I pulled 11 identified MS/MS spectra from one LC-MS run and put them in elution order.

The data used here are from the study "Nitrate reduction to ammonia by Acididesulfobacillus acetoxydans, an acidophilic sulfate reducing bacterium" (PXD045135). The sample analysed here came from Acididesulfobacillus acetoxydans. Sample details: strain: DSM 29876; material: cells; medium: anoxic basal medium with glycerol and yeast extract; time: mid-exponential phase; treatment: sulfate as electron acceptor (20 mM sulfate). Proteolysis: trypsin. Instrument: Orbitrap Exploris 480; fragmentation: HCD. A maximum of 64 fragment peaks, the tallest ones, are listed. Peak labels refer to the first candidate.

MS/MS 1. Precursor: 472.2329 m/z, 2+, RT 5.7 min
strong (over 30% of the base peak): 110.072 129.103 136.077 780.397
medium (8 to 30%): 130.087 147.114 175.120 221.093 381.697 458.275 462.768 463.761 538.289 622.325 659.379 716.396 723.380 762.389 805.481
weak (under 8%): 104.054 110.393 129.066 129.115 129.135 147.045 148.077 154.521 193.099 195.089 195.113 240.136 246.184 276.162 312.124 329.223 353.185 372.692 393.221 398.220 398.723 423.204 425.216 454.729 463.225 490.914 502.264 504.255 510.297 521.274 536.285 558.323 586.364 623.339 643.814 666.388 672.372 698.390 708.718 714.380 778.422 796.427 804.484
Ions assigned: immonium M at 104.054; y(1)-H2O at 129.103; y(1)-NH3 at 130.087; immonium Y at 136.077; y(1) at 147.114; a(2) at 193.099; b(2) at 221.093; y(2) at 246.184; y(3)-CH4SO at 329.223; y(6)-H2O++ at 353.185; y(7)-H2O++ at 381.697; y(3) at 393.221; prec-H2O++ at 463.225; y(4)-NH3 at 504.255; y(4) at 521.274; y(5) at 622.325; y(6)-CH4SO at 659.379; y(7)-CH4SO at 716.396; y(6) at 723.380; y(7)-H2O at 762.389; y(7) at 780.397
Interpretation: YGTTQM(ox)VK 99%
Elemental formula: C40H66N10O14S
Theoretical neutral mass: 942.4481 Da
Precursor neutral mass: 942.451 Da
Residues whose order the peaks leave open: none

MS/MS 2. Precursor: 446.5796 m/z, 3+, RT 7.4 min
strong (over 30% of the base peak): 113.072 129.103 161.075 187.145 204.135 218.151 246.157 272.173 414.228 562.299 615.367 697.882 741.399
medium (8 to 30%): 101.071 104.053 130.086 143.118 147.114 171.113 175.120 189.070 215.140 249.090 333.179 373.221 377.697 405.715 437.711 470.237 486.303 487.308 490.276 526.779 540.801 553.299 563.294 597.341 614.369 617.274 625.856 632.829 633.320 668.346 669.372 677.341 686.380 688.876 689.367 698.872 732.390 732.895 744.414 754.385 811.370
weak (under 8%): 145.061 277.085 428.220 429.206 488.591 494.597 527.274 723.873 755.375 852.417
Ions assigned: y(1) at 175.120; a(2) at 187.145; b(2) at 215.140; y(2) at 272.173; y(8)++ at 470.237; y(9)++ at 526.779; y(10)-H2O++ at 553.299; y(10)++ at 562.299; y(7) at 811.370
Interpretation: TLALKGHTDEPR 99%
Elemental formula: C57H96N18O19
Theoretical neutral mass: 1336.7099 Da
Precursor neutral mass: 1336.717 Da
Residues whose order the peaks leave open: T1-L2, G6-E10

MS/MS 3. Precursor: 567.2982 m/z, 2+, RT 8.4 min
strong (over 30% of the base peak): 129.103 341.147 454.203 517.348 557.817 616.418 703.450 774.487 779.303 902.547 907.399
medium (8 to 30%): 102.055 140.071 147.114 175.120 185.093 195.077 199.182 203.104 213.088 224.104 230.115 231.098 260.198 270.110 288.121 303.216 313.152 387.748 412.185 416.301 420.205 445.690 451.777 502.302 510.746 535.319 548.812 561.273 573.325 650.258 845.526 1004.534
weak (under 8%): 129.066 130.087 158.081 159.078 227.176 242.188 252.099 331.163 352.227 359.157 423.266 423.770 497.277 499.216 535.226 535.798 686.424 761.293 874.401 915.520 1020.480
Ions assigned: y(1)-H2O at 129.103; y(1)-NH3 at 130.087; y(1) at 147.114; y(2)-H2O at 242.188; y(2) at 260.198; b(3)-CH4SO at 270.110; b(5)-CH4SO at 497.277; b(5) at 561.273; y(5) at 573.325; b(8) at 874.401; y(8) at 915.520
Interpretation: AM(ox)DKVPTDIK 90%
Elemental formula: C48H84N12O17S
Theoretical neutral mass: 1132.5798 Da
Precursor neutral mass: 1132.582 Da
Residues whose order the peaks leave open: A1-M2, D3-V5, P6-D8
Another precursor seems to contribute: ETGAASVTLKR/2 at m/z 566.82, with y(1) at 175.120; b(2) at 231.098; b(3) at 288.121; y(2) at 303.216; b(4) at 359.157; y(3) at 416.301; y(4) at 517.348; y(5) at 616.418; y(6) at 703.450; y(7) at 774.487; y(8) at 845.526; y(9) at 902.547

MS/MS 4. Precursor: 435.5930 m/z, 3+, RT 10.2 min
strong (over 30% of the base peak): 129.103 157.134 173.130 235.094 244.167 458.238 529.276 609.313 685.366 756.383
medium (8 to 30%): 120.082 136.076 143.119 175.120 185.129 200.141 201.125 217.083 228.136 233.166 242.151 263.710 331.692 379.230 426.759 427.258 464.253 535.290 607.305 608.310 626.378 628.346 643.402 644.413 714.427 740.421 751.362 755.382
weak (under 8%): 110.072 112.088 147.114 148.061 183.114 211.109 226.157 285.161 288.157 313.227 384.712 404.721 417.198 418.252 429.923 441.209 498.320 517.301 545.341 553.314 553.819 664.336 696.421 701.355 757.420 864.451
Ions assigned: y(1)-H2O at 129.103; immonium Y at 136.076; y(1) at 147.114; b(2)-NH3 at 183.114; b(2) at 200.141; y(2)-H2O at 226.157; y(2) at 244.167; y(4) at 464.253; y(5) at 535.290; y(10)++ at 553.314; y(10)++ iso1 at 553.819; y(6) at 664.336; y(7) at 751.362; y(8) at 864.451
Interpretation: AKKLLSEAGYPK 90%
Elemental formula: C60H101N15O17
Theoretical neutral mass: 1303.7500 Da
Precursor neutral mass: 1303.757 Da
Residues whose order the peaks leave open: A1-K2, K3-L4, G9-Y10

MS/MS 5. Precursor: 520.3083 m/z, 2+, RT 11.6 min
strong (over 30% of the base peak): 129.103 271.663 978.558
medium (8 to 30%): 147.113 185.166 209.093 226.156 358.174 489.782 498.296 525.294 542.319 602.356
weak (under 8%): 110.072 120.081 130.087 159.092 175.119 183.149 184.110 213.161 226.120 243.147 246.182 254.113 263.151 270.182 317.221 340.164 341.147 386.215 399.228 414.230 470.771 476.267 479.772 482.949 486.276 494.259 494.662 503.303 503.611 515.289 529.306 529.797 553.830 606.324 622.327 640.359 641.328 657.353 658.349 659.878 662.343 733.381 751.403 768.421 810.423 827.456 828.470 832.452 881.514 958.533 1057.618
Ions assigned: y(1) at 175.119; a(2) at 185.166; b(2) at 213.161; y(5)-NH3++ at 263.151; b(3) at 270.182; y(5)++ at 271.663; int. IGLD at 399.228; y(8)++ at 414.230; y(9)++ at 470.771; b(5) at 498.296; y(5)-NH3 at 525.294; y(5) at 542.319; y(6) at 657.353; y(8)-NH3 at 810.423; y(8) at 827.456
Interpretation: VIGLDPGRGR 99%
Elemental formula: C44H78N16O13
Theoretical neutral mass: 1038.5934 Da
Precursor neutral mass: 1038.602 Da
Residues whose order the peaks leave open: P6-G9
Another precursor seems to contribute: NKDPKPLQHWAVK/3 at m/z 520.96, with y(1) at 147.113; b(2) at 243.147; y(2) at 246.182; y(3) at 317.221; b(3) at 358.174; y(4) at 503.303; y(5) at 640.359; y(6) at 768.421; y(8) at 978.558

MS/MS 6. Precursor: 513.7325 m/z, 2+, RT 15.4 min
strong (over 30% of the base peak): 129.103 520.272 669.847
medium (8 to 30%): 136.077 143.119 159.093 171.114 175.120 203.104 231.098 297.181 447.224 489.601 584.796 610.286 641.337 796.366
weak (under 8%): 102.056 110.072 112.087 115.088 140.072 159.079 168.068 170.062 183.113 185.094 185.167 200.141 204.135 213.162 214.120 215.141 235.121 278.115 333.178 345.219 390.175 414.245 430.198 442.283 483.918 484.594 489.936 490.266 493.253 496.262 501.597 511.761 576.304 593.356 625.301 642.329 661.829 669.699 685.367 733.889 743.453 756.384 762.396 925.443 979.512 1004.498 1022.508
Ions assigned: immonium E at 102.056; y(1)-H2O at 129.103; immonium Y at 136.077; immonium W at 159.093; a(2) at 203.104; y(2) at 204.135; b(2) at 231.098; y(3) at 333.178; y(6)-NH3++ at 390.175; y(4)-NH3 at 430.198; y(4) at 447.224; y(5) at 610.286; y(6) at 796.366
Interpretation: TEWYNEGK 99%
Elemental formula: C46H63N11O16
Theoretical neutral mass: 1025.4454 Da
Precursor neutral mass: 1025.450 Da
Residues whose order the peaks leave open: T1-E2, G7-K8

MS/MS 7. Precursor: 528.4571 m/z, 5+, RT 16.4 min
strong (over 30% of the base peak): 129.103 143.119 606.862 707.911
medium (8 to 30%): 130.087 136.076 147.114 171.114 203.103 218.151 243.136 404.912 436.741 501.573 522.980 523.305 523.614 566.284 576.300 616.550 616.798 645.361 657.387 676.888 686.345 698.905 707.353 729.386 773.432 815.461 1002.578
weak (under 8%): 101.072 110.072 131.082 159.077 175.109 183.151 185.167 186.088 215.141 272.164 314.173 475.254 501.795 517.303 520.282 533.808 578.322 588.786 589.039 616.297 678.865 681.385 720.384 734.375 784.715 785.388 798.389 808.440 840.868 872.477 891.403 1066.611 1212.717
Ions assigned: immonium Q at 101.072; immonium H at 110.072; y(1)-H2O at 129.103; y(1)-NH3 at 130.087; a(2) at 131.082; immonium Y at 136.076; y(1) at 147.114; b(2) at 159.077; y(2) at 218.151; y(5) at 475.254; y(6) at 576.300; b(6) at 616.297; y(21)+++ at 784.715; y(15)++ at 840.868; y(16)++ at 891.403
Interpretation: TGQSIEKITADTDRDHYMTAGEAK 90%
Elemental formula: C109H176N32O42S
Theoretical neutral mass: 2637.2341 Da
Precursor neutral mass: 2637.249 Da
Residues whose order the peaks leave open: T1-G2, S4-E6, K7-I8, A10-M18, A20-E22
Another precursor seems to contribute: GITTPITKHNYLVK/3 at m/z 528.98, with b(2) at 171.114; b(3) at 272.164; y(6) at 773.432; y(8) at 1002.578; y(10) at 1212.717

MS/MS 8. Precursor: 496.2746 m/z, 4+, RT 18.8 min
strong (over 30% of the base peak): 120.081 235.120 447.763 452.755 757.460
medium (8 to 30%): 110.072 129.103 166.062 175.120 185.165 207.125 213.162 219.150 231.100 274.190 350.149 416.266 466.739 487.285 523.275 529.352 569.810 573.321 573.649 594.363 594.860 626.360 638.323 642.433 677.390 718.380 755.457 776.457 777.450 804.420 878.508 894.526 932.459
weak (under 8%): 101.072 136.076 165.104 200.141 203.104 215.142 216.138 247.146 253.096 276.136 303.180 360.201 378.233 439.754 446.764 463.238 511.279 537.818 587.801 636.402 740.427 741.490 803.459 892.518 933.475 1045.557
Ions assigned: immonium Q at 101.072; immonium H at 110.072; immonium F at 120.081; a(2) at 219.150; b(2) at 247.146; y(3) at 303.180; y(4) at 360.201; y(8)++ at 378.233; y(9)++ at 446.764; y(11)-CH4SO++ at 537.818; y(11)++ at 569.810; y(12)++ at 626.360; y(8) at 755.457; y(9) at 892.518
Interpretation: VFQENIIM(ox)VHPAVKGGRA 90%
Elemental formula: C88H144N26O24S
Theoretical neutral mass: 1981.0568 Da
Precursor neutral mass: 1981.069 Da
Residues whose order the peaks leave open: V1-F2, Q3-I6, M8-V9, P11-K14, G16-A18

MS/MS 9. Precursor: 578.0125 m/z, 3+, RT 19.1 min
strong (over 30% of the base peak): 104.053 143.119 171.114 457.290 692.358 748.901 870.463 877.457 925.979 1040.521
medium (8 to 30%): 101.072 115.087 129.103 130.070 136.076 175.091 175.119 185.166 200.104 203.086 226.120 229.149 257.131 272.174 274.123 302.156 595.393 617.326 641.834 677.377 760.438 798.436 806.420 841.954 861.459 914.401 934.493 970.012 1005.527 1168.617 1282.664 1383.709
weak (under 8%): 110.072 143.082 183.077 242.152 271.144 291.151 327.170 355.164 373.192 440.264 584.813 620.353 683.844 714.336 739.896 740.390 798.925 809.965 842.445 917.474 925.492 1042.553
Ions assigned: immonium H at 110.072; y(1) at 175.119; a(2) at 185.166; y(2) at 272.174; y(5) at 595.393; y(14)++ at 760.438; y(15)++ at 809.965; y(10) at 1042.553
Interpretation: IVKLVHSGDTSPLLPR 90%
Elemental formula: C78H134N22O22
Theoretical neutral mass: 1731.0043 Da
Precursor neutral mass: 1731.016 Da
Residues whose order the peaks leave open: K3-H6, S7-S11, P12-L14
Another precursor seems to contribute: AVMAAQGSVLTNKYAEGYPGKR/4 at m/z 578.55, with b(2) at 171.114; b(3) at 302.156; b(4) at 373.192; y(4) at 457.290; y(5) at 620.353; y(6) at 677.377; y(7) at 806.420; y(8) at 877.457; y(9) at 1040.521; y(10) at 1168.617; y(11) at 1282.664; y(12) at 1383.709

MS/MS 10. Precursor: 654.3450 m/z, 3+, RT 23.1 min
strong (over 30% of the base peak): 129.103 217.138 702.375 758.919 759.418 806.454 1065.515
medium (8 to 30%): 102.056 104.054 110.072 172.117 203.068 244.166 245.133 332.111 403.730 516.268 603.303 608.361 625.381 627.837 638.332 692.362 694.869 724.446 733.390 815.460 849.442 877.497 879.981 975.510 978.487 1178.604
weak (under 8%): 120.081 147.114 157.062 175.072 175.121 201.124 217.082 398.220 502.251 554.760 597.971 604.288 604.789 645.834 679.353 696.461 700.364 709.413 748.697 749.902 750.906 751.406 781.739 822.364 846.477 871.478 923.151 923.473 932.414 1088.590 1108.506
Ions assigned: immonium E at 102.056; y(1)-H2O at 129.103; y(1) at 147.114; a(2) at 175.072; b(2) at 203.068; b(3) at 332.111; y(11)++ at 702.375; y(12)-H2O++ at 749.902; y(12)++ at 758.919; y(12)++ iso1 at 759.418; y(13)-H2O++ at 806.454; y(13)++ at 815.460; y(14)-NH3++ at 871.478; y(14)++ at 879.981
Interpretation: SDEIIVSREDWSLQRK 90%
Elemental formula: C84H137N25O29
Theoretical neutral mass: 1960.0014 Da
Precursor neutral mass: 1960.013 Da
Residues whose order the peaks leave open: S1-D2, V6-R15
Another precursor seems to contribute: MISEFVTEEPK/2 at m/z 655.32, with y(2) at 244.166; b(2) at 245.133; y(4) at 502.251; y(5) at 603.303; y(7) at 849.442; y(8) at 978.487; y(9) at 1065.515; y(10) at 1178.604

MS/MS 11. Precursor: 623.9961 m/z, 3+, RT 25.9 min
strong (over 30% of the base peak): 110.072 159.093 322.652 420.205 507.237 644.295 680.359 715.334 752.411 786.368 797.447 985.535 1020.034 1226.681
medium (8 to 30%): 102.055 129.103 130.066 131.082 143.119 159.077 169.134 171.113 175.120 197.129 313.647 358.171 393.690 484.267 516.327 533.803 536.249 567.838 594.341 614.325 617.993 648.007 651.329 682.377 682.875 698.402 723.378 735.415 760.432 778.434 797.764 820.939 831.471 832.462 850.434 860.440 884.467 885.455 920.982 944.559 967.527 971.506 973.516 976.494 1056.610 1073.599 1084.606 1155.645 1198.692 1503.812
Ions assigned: immonium E at 102.055; immonium H at 110.072; a(2) at 143.119; b(2) at 171.113; y(1) at 175.120; y(6)-H2O++ at 313.647; y(6)++ at 322.652; y(7)++ at 358.171; y(8)++ at 393.690; y(4) at 420.205; b(9)-H2O++ at 484.267; y(5) at 507.237; b(10)-H2O++ at 533.803; prec-H2O+++ at 617.993; y(6) at 644.295; b(13)++ at 682.377; b(13)++ iso1 at 682.875; y(7) at 715.334; y(8) at 786.368; y(16)++ at 850.434; b(9)-H2O at 967.527; b(9) at 985.535; a(10) at 1056.610; b(10) at 1084.606; b(11) at 1155.645; a(12) at 1198.692; b(12) at 1226.681
Interpretation: GLLERIDTSVAAHSGMGR 99%
Elemental formula: C77H132N26O26S
Theoretical neutral mass: 1868.9527 Da
Precursor neutral mass: 1868.966 Da
Residues whose order the peaks leave open: G1-L2, L3-S9, G15-G17
Another precursor seems to contribute: TGEAGRLFGSVTNKEIADTLKQR/4 at m/z 623.59, with b(2) at 159.077; y(6) at 760.432; y(7) at 831.471; y(8) at 944.559; b(10) at 976.494; y(9) at 1073.599